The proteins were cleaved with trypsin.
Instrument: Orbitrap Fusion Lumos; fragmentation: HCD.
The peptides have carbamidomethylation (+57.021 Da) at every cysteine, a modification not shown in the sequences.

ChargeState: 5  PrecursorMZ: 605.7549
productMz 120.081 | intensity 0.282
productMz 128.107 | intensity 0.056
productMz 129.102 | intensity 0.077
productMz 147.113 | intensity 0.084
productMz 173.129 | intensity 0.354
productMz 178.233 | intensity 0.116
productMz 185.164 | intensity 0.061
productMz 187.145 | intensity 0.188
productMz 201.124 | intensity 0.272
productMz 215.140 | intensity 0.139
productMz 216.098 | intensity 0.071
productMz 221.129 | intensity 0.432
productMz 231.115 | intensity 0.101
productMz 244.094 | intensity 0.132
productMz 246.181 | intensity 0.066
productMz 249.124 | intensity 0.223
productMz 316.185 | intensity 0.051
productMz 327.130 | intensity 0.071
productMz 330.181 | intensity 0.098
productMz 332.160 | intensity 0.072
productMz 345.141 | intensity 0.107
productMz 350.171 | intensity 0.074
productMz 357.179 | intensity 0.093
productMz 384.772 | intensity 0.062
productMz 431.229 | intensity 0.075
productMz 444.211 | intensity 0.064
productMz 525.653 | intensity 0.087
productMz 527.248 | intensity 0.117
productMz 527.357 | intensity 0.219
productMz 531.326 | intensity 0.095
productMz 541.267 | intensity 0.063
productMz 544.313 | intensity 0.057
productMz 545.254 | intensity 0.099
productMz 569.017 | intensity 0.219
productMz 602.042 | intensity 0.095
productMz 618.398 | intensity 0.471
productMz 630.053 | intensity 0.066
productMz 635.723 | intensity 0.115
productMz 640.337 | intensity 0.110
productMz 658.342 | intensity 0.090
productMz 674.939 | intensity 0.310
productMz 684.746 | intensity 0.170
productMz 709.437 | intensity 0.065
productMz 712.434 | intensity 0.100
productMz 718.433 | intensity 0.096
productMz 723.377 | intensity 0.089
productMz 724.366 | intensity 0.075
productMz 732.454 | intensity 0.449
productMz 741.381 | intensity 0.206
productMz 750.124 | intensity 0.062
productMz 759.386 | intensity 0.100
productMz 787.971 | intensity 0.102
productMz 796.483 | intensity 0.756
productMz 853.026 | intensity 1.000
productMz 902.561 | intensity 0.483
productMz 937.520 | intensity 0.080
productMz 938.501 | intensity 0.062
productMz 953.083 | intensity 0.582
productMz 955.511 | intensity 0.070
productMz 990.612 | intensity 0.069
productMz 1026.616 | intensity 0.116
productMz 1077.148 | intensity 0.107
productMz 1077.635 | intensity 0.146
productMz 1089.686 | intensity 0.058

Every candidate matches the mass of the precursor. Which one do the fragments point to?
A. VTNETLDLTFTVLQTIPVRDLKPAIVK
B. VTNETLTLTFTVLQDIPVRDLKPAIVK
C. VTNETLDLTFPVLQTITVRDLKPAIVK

Answer B: VTNETLTLTFTVLQDIPVRDLKPAIVK.

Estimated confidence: very high, 99%
Annotated peaks:
120.081,imm. F
129.102,y1-H2O+
147.113,y1+
173.129,a2+
187.145,internal-TL-CO
201.124,b2+
215.140,internal-TL
216.098,internal-TN
221.129,internal-TF-CO
231.115,internal-TF-H2O
244.094,internal-NE
246.181,y2+
249.124,internal-TF
316.185,internal-TLT
327.130,internal-TNE-H2O
332.160,internal-TFT-H2O
345.141,internal-TNE
350.171,internal-TFT
357.179,internal-LQD
384.772,y7++
444.211,b4+
527.248,b5-H2O+
527.357,y5+
531.326,y14+++
545.254,b5+
569.017,y15+++
602.042,y16+++
618.398,y11++
635.723,y17+++
640.337,b6-H2O+
658.342,b6+
674.939,y12++
684.746,y18+++
709.437,internal-PVRDLK
718.433,y19+++
732.454,y13++
741.381,b7-H2O+
759.386,b7+
787.971,y14-NH3++
796.483,y14++
853.026,y15++
902.561,y16++
953.083,y17++
955.511,b9-H2O+
1026.616,y18++
1077.148,y19++